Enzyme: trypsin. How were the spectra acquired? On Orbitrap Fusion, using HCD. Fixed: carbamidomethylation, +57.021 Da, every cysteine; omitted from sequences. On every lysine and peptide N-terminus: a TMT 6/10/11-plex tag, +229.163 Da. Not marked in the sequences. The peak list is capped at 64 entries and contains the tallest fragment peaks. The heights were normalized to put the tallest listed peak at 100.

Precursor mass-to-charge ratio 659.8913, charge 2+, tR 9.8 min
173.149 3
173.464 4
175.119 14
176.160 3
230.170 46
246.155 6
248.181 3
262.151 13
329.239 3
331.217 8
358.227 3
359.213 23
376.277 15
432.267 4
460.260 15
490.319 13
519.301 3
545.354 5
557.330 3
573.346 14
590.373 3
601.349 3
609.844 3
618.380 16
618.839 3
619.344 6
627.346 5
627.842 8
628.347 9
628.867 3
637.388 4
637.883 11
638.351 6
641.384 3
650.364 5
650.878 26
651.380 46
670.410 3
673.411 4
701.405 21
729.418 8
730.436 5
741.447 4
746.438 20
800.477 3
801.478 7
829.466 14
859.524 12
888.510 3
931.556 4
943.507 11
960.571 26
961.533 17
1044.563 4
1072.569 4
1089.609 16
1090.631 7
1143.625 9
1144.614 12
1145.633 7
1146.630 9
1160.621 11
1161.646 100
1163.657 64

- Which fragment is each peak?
  376.277 is y1 +K, 490.319 is y2 +N, 618.380 is y3 +Q, 746.438 is y4 +Q, 859.524 is y5 +L, 960.571 is y6 +T, 359.213 is b1 +E, 460.260 is b2 +T, 573.346 is b3 +L, 701.405 is b4 +Q, 829.466 is b5 +Q, 943.507 is b6 +N, 601.349 is y3-17, 729.418 is y4-17, 331.217 is a1, 432.267 is a2, 545.354 is a3, 673.411 is a4, 651.380 is p-17(2+), 230.170 is cleaved tag

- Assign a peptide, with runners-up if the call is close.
  ETLQQNK
Assignment confidence: very high, 99%

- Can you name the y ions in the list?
  y1, y2, y3, y4, y5 and y6.

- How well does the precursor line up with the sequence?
  The calculated m/z is 659.8902, so the error is +1.7 ppm.

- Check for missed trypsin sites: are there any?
  Missed sites: 0.